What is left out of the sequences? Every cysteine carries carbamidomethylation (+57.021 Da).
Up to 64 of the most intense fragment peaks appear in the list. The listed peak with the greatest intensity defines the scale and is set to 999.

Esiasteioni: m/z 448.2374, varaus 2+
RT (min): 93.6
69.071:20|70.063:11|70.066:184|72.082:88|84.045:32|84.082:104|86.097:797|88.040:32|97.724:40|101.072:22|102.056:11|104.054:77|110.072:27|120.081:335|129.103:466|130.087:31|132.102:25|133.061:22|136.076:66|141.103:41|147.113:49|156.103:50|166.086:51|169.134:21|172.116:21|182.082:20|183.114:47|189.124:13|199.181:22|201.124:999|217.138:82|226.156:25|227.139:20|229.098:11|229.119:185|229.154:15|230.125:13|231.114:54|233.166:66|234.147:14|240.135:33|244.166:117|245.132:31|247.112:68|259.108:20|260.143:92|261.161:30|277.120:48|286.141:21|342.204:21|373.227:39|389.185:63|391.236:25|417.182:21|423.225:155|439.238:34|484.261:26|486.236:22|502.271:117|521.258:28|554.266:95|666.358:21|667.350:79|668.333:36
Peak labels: 166.086 (y1) | 423.225 (y3) | 554.266 (y4) | 667.350 (y5) | 229.119 (b2) | 342.204 (b3) | 277.120 (y2-18) | 88.040 (a1) | 201.124 (a2) | 217.138 (internal IM-28) | 245.132 (internal IM) | 260.143 (internal MK) | 373.227 (internal IMK) | 389.185 (internal MKE) | 502.271 (internal IMKE) | 84.045 (imm(E-18)) | 84.082 (imm(K-17)) | 86.097 (imm(L/I)) | 102.056 (imm(E)) | 104.054 (imm(M)) | 120.081 (imm(F))
Candidates: {"DIIMKEF": "30%"}

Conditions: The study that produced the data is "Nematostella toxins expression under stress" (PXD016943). This one is from Nematostella vectensis. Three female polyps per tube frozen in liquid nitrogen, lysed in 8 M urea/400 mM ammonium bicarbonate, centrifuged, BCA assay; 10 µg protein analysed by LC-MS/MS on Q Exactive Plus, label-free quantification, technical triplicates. Conditions of this sample: material: whole polyps (3 females pooled); strain: North Carolina population; treatment: control (20 °C, normal conditions). The peptides result from digestion with trypsin. The experiment used HCD for fragmentation.